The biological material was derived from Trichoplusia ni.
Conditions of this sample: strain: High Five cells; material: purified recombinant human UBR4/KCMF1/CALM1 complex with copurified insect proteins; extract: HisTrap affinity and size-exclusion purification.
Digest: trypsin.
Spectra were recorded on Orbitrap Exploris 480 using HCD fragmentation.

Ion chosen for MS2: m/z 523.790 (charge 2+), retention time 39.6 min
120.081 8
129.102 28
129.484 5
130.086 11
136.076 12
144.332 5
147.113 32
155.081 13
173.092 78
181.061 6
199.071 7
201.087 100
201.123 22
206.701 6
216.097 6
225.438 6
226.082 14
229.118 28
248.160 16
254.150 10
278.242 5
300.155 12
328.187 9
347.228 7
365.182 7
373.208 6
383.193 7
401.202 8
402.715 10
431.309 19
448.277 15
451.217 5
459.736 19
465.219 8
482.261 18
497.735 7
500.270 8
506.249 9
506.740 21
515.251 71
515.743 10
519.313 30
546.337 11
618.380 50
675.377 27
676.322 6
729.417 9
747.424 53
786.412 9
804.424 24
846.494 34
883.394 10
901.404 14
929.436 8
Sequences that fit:
  AEVEVATVTK, probability 99%
Modified residues: none | Chemical formula: C45H79N11O17 | Calculated monoisotopic mass: 1045.5655 Da | Cleavages seen: 8 of 9 | Source protein: Large ribosomal subunit protein bL19m (LOC113499341, A0A7E5W518) | Organism: Trichoplusia ni
Peaks accounted for: y(1) +K = 147.113 | y(2) +T = 248.160 | y(3) +V = 347.228 | y(4) +T = 448.277 | y(5) +A = 519.313 | y(6) +V = 618.380 | y(7) +E = 747.424 | y(8) +V = 846.494 | b(2) +AE = 201.087 | b(3) +V = 300.155 | y(1)-18 = 129.102 | y(1)-17 = 130.086 | y(7)-18 = 729.417 | a(2) = 173.092 | int. TV = 201.123 | int. EV = 229.118 | int. VEV = 328.187 | int. ATVT = 373.208 | int. EVAT = 401.202